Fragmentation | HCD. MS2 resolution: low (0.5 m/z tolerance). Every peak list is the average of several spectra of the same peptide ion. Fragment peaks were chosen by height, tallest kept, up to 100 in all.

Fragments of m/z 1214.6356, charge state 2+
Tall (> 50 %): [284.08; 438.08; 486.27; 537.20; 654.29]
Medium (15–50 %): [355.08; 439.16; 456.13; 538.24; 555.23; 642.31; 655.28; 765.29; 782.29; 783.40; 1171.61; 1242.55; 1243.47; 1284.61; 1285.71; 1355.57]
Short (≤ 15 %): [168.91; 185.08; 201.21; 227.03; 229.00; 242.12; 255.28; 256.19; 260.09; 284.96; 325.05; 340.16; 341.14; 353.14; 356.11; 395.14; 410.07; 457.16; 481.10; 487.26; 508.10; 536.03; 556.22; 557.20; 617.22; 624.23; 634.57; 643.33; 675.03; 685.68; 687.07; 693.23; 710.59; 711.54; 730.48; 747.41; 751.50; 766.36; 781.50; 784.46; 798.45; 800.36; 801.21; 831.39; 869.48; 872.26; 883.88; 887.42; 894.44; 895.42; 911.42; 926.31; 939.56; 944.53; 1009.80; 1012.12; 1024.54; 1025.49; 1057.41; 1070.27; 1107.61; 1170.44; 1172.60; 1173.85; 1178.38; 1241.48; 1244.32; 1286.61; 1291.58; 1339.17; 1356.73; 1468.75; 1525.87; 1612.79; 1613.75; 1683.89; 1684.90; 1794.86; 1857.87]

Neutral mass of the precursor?
2427.257 Da. Working: subtract the proton mass 1.00728 from the m/z, then multiply by 2.

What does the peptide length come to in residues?
The peptide is 24 residues long.

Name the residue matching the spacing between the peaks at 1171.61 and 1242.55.
The match is alanine (A): gap 70.94, residue mass 71.04.

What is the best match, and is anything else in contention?
EAVATVSSASGLLAM[+15.9949]LQEPAPELK
Confidence: near certain, 99%

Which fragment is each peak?
b2 201.21; y2-H2O 242.12; y2 260.09; b4-H2O 353.14; y4 486.27; y4+i 487.26; y6 654.29; y6+i 655.28; y7 783.40; y7+i 784.46; b9-H2O 798.45; y8-NH3 894.44; y8 911.42; y9 1024.54; y9+i 1025.49; y10 1171.61; y10+i 1172.60; y11 1242.55; y11+i 1243.47; y12 1355.57; y12+i 1356.73; y13 1468.75; y14 1525.87; y15 1612.79; y15+i 1613.75; y16 1683.89; y16+i 1684.90; y18 1857.87

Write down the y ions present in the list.
y2, y4, y6, y7, y8, y9, y10, y11, y12, y13, y14, y15, y16 and y18.